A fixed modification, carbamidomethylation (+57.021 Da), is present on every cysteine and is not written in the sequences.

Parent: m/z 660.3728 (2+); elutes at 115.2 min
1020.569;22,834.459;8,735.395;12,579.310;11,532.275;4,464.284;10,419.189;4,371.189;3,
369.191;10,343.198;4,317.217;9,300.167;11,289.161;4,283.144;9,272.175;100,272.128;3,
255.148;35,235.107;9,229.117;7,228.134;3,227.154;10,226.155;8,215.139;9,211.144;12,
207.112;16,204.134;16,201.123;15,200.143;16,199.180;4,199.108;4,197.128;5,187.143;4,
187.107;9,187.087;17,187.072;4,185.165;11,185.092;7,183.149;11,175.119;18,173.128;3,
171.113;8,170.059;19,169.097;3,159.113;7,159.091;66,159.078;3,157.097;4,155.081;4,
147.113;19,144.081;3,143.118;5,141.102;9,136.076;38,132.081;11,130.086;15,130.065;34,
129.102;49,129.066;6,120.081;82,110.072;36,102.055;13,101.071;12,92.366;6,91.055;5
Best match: WISVVGVDFIGK
P(correct): 99%
Molecular formula: C64H98N14O16
Mass error: +1.9 ppm
Matched intensity: 53%
Order taken from the database: W1-I2, S3-V4, G6-V7
Peak assignments: immonium F (120.081), y1-H2O (129.102), y1-NH3 (130.086), internal-IG-CO (143.118), y1 (147.113), internal-VG (157.097), immonium W (159.091), internal-IG (171.113), internal-IS-CO (173.128), y2-NH3 (187.107), internal-IS (201.123), y2 (204.134), a2 (272.175), b2 (300.167), y3 (317.217), internal-SVVG (343.198), b3-H2O (369.191), internal-VGVD (371.189), internal-GVDF (419.189), y4 (464.284), y5 (579.310), y7 (735.395), y8 (834.459), y10 (1020.569)

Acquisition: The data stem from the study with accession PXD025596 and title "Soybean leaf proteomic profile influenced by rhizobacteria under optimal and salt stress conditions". Species: Glycine max. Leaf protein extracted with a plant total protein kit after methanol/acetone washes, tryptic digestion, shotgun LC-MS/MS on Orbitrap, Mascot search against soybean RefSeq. Digestion of the proteins employed trypsin. Data acquired on Q Exactive HF.